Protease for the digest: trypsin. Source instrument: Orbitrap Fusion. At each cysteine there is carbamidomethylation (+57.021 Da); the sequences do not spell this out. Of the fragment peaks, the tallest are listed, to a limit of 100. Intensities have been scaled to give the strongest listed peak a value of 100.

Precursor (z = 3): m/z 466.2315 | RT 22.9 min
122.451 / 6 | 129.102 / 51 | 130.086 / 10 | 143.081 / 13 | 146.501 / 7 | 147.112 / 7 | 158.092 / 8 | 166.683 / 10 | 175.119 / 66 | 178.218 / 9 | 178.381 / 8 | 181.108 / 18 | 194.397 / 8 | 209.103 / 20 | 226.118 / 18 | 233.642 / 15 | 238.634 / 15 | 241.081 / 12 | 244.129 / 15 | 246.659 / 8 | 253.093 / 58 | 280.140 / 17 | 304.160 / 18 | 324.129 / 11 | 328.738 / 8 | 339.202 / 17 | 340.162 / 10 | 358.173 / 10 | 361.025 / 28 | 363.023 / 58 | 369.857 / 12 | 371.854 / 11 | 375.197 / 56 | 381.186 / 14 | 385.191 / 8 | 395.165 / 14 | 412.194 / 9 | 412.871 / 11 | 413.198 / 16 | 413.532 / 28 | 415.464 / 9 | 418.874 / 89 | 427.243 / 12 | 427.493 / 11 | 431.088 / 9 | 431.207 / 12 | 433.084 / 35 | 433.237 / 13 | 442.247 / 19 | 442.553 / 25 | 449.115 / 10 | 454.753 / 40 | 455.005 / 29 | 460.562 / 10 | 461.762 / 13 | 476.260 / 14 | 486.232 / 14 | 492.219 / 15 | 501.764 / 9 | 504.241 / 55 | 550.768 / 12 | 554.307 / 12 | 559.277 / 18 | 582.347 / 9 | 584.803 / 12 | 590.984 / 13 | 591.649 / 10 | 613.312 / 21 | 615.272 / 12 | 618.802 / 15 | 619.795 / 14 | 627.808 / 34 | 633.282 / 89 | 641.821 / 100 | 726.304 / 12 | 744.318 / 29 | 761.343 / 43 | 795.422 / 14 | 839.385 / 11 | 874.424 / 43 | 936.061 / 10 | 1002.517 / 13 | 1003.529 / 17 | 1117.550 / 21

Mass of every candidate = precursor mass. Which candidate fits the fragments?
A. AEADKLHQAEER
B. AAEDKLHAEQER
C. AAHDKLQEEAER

Answer: C
b and y ions matched to peaks: 3 for A, 4 for B and 15 for C.

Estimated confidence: 99%
Assignments: 143.08 b2; 158.09 y1-NH3; 175.12 y1; 280.14 b3; 304.16 y2; 324.13 internal AHD; 358.17 y3-NH3; 375.20 y3; 381.19 internal HDK; 395.17 b4; 418.87 y10+++; 442.55 y11+++; 460.56 precursor-NH3+++; 486.23 y4-H2O; 501.76 y8++; 504.24 y4; 550.77 y9-NH3++; 559.28 y9++; 615.27 y5-H2O; 618.80 y10-H2O++; 627.81 y10++; 633.28 y5; 744.32 y6-NH3; 761.34 y6; 874.42 y7; 1002.52 y8; 1117.55 y9